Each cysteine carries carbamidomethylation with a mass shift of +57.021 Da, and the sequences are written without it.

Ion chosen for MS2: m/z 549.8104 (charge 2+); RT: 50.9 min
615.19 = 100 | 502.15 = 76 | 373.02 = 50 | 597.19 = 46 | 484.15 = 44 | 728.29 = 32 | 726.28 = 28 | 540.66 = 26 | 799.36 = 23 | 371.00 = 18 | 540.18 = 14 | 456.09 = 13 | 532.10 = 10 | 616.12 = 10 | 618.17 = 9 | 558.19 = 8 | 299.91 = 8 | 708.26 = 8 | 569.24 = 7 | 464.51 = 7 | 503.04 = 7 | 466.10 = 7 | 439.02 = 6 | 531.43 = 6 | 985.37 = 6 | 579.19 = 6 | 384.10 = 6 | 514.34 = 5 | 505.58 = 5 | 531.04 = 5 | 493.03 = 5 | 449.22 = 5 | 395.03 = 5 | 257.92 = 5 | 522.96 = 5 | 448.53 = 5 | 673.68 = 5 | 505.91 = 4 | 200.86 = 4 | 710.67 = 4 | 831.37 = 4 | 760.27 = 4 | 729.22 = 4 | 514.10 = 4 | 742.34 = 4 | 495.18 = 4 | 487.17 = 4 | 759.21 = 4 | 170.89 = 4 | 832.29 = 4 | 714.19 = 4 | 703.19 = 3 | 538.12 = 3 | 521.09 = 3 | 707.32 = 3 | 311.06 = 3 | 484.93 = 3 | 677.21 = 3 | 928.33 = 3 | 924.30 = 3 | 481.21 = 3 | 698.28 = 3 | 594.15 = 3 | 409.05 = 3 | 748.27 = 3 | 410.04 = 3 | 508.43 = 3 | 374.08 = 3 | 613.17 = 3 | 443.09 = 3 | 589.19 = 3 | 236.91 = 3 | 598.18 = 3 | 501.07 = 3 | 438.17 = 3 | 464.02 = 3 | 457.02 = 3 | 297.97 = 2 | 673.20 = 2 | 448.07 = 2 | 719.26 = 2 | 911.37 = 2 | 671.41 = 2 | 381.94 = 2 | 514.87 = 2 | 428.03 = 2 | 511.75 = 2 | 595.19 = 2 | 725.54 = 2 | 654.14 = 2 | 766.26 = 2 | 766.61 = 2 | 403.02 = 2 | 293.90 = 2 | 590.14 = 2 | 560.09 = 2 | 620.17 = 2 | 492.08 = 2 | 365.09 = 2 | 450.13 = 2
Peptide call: LGEALLEPTR (99%)
PTMs: none | Formula: C48H83N13O16 | Precursor mass error: -1.7 ppm | Order taken from the database: P8-T9
Matched peaks:
- 373.02: y3
- 502.15: y4
- 615.19: y5
- 728.29: y6
- 799.36: y7
- 928.33: y8
- 985.37: y9
- 170.89: b2
- 299.91: b3
- 371.00: b4
- 484.15: b5
- 597.19: b6
- 726.28: b7
- 924.30: b9
- 911.37: y8-NH3
- 466.10: b5-H2O
- 579.19: b6-H2O
- 708.26: b7-H2O
- 456.09: a5 or y8-H2O 2+
- 540.66: precursor-H2O 2+
- 374.08: y3 iso1
- 503.04: y4 iso1
- 616.12: y5 iso1
- 729.22: y6 iso1

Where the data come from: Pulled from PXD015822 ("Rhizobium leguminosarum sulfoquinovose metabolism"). The sample under study is from Rhizobium cf. leguminosarum. Recorded for this sample: material: whole cell lysate; treatment: sulfoquinovose. Digestion: trypsin. Precursors were fragmented using CID; instrument: LTQ Orbitrap Elite. Fragment tolerance: 0.5 m/z.